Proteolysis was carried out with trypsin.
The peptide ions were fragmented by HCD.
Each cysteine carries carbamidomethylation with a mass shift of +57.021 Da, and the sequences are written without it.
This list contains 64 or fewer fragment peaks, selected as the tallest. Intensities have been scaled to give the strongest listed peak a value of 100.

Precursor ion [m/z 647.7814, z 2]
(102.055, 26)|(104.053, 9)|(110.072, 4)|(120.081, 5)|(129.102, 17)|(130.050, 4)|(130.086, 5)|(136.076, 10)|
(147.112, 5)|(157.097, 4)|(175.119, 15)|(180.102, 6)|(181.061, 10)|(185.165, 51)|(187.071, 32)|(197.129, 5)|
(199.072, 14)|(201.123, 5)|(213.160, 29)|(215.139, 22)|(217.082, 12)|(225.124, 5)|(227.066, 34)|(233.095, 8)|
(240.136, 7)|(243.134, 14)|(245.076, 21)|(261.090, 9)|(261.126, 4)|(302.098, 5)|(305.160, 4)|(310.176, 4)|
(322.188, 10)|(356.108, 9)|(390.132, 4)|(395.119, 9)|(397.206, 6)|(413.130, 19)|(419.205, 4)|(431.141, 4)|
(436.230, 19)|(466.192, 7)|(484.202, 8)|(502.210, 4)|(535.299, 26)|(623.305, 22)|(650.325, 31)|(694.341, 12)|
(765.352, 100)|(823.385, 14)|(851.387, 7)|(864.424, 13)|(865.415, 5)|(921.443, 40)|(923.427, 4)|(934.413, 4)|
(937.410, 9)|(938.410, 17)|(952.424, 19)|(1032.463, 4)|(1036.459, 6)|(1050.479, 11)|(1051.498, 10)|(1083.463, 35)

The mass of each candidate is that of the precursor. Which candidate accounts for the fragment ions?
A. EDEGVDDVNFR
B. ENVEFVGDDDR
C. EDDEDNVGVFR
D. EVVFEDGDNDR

It's A: EDEGVDDVNFR.

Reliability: almost certain
Assigned peaks: 102.055 [a1] | 120.081 [imm. F] | 129.102 [GV-CO internal] | 157.097 [GV internal] | 175.119 [y1] | 187.071 [EG internal] | 217.082 [a2] | 227.066 [b2-H2O] | 245.076 [b2] | 302.098 [DEG internal] | 305.160 [y2-NH3] | 322.188 [y2] | 356.108 [b3-H2O] | 413.130 [b4-H2O] | 419.205 [y3-NH3] | 431.141 [b4] | 436.230 [y3] | 535.299 [y4] | 650.325 [y5] | 765.352 [y6] | 864.424 [y7] | 921.443 [y8] | 1050.479 [y9]